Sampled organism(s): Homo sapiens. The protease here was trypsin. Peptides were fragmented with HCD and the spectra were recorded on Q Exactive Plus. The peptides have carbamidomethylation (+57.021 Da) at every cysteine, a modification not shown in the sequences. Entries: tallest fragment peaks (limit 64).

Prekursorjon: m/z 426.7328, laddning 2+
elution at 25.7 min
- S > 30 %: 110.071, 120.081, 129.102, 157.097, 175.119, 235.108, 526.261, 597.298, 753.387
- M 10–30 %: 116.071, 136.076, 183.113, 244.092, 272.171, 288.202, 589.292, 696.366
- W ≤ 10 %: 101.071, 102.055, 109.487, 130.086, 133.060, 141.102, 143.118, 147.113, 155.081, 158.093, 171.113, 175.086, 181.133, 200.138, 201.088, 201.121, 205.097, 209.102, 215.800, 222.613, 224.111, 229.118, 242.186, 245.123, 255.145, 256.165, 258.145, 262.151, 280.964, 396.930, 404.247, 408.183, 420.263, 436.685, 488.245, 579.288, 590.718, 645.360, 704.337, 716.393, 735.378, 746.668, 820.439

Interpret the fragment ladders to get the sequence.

The neutral mass is 851.451 Da for the 2+ precursor at m/z 426.7328.

From the C-terminus, the y series, with water plus one proton (19.018) as its origin:
y1 175.119: +156.101 = R
y2 262.151: +87.032 = S
y4 526.261: +264.110 = a gap consistent with T + Y
y5 597.298: +71.037 = A
y6 696.366: +99.068 = V
y7 753.387: +57.021 = G
The whole peptide (MH+) lies 99.07 above the last y ion, matching V

b series, reading in from the N-terminus, initial value a proton (1.007):
b? 157.097: +156.090 = a gap consistent with R, or G + V
b? 256.165: +99.068 = V

These singly charged ions give only part of the sequence: VGVA[264.110]SR.

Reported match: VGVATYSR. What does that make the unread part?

Gap 264.110 -> TY (264.111)
The whole peptide comes to 851.450 Da, against 851.451 measured.

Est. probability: 99%
What each peak is: 129.102 (a2) | 136.076 (imm(Y)) | 143.118 (internal VA-CO) | 157.097 (b2) | 158.093 (y1-NH3) | 171.113 (internal VA) | 175.119 (y1) | 245.123 (y2-NH3) | 256.165 (b3) | 262.151 (y2) | 408.183 (y3-NH3) | 526.261 (y4) | 579.288 (y5-H2O) | 597.298 (y5) | 696.366 (y6) | 735.378 (y7-H2O) | 753.387 (y7)